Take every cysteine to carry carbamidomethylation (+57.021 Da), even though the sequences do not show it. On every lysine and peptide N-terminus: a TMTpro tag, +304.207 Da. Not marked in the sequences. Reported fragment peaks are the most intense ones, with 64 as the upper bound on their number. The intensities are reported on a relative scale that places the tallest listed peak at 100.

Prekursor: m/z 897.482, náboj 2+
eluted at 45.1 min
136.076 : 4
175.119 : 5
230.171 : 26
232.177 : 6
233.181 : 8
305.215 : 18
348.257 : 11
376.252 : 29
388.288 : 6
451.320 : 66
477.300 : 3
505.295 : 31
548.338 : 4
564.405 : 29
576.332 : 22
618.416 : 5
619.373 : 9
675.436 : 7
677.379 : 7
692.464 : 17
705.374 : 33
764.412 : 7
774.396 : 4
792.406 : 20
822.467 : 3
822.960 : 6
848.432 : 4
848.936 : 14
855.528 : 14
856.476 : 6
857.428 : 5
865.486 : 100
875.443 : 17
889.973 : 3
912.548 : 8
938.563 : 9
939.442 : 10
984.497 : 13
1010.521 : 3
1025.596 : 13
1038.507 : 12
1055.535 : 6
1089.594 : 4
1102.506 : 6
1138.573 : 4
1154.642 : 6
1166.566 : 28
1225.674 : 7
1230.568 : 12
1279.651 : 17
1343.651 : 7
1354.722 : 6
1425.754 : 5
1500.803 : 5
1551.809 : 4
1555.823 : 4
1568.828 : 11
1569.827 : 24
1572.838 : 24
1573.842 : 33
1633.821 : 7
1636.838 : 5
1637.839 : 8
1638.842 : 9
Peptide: AEAESM(+15.99)YQIK
Est. probability: 0.99
Modified residues: oxidation on M6
Formula: C66[13C]14H130N14[15N]4O25S
Matched intensity: 68%
Bond coverage: 9 of 9
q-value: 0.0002
Species: Homo sapiens
Precursor neutral mass: 1792.949 Da
Explained peaks: {"y1": 451.320, "y2": 564.405, "y3": 692.464, "y4": 855.528, "y6": 1089.594, "b1": 376.252, "b2": 505.295, "b3": 576.332, "b4": 705.374, "b5": 792.406, "b6": 939.442, "b7": 1102.506, "b8": 1230.568, "b9": 1343.651, "y3-NH3": 675.436, "y5-CH4SO": 938.563, "y6-CH4SO": 1025.596, "y7-CH4SO": 1154.642, "y8-CH4SO": 1225.674, "y9-CH4SO": 1354.722, "b5-H2O": 774.396, "b6-CH4SO": 875.443, "b7-CH4SO": 1038.507, "b8-CH4SO": 1166.566, "b9-CH4SO": 1279.651, "a1": 348.257, "a2": 477.300, "a3": 548.338, "a4": 677.379, "a5": 764.412, "prec-CH4SO 2+": 865.486, "immonium Y": 136.076, "whole tag": 305.215}

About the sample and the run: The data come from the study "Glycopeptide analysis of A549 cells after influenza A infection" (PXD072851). Sample details: organism: Homo sapiens; influenza A virus; strain: A549; material: cells; fraction: F14. Digestion was done with trypsin. Precursors were fragmented using HCD.